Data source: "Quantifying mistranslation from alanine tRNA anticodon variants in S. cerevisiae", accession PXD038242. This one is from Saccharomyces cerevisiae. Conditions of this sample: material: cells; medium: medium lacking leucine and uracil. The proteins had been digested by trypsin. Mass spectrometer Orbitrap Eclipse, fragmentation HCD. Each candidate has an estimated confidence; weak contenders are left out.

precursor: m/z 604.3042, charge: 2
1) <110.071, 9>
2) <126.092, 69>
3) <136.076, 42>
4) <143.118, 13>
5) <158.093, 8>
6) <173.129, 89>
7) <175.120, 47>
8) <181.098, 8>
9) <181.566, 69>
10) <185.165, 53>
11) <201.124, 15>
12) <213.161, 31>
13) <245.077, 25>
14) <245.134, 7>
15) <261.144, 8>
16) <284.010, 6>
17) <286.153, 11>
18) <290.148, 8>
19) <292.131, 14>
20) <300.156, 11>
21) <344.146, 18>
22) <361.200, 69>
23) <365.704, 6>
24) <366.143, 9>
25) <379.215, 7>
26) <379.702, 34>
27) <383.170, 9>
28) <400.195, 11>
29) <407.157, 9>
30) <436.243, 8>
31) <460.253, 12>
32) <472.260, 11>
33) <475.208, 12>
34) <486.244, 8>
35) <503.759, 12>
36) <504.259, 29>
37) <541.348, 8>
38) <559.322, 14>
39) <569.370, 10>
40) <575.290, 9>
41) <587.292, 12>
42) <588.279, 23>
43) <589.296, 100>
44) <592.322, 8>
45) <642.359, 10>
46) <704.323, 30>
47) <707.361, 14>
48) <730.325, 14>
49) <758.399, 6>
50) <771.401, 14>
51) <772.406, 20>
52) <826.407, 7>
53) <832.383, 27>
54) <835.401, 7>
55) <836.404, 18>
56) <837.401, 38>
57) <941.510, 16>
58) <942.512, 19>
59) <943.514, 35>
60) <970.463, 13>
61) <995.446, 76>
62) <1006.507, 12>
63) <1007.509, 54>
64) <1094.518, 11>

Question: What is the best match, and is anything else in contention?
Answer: IVYQDPETSR (prob. 99%)

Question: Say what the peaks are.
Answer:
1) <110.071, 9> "none"
2) <126.092, 69> "none"
3) <136.076, 42> "Y immonium"
4) <143.118, 13> "none"
5) <158.093, 8> "y1-NH3"
6) <173.129, 89> "none"
7) <175.120, 47> "y1"
8) <181.098, 8> "none"
9) <181.566, 69> "none"
10) <185.165, 53> "a2"
11) <201.124, 15> "none"
12) <213.161, 31> "b2"
13) <245.077, 25> "none"
14) <245.134, 7> "none"
15) <261.144, 8> "none"
16) <284.010, 6> "none"
17) <286.153, 11> "none"
18) <290.148, 8> "none"
19) <292.131, 14> "none"
20) <300.156, 11> "none"
21) <344.146, 18> "none"
22) <361.200, 69> "none"
23) <365.704, 6> "none"
24) <366.143, 9> "none"
25) <379.215, 7> "none"
26) <379.702, 34> "none"
27) <383.170, 9> "none"
28) <400.195, 11> "none"
29) <407.157, 9> "int(YQD)"
30) <436.243, 8> "none"
31) <460.253, 12> "none"
32) <472.260, 11> "none"
33) <475.208, 12> "none"
34) <486.244, 8> "none"
35) <503.759, 12> "none"
36) <504.259, 29> "none"
37) <541.348, 8> "none"
38) <559.322, 14> "none"
39) <569.370, 10> "none"
40) <575.290, 9> "none"
41) <587.292, 12> "none"
42) <588.279, 23> "none"
43) <589.296, 100> "y5"
44) <592.322, 8> "none"
45) <642.359, 10> "none"
46) <704.323, 30> "y6"
47) <707.361, 14> "none"
48) <730.325, 14> "none"
49) <758.399, 6> "none"
50) <771.401, 14> "none"
51) <772.406, 20> "none"
52) <826.407, 7> "none"
53) <832.383, 27> "y7"
54) <835.401, 7> "none"
55) <836.404, 18> "none"
56) <837.401, 38> "none"
57) <941.510, 16> "none"
58) <942.512, 19> "none"
59) <943.514, 35> "none"
60) <970.463, 13> "none"
61) <995.446, 76> "y8"
62) <1006.507, 12> "none"
63) <1007.509, 54> "none"
64) <1094.518, 11> "y9"

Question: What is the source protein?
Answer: Inactive deaminase YJL070C (YJL070C, P40361), residues 371 to 380.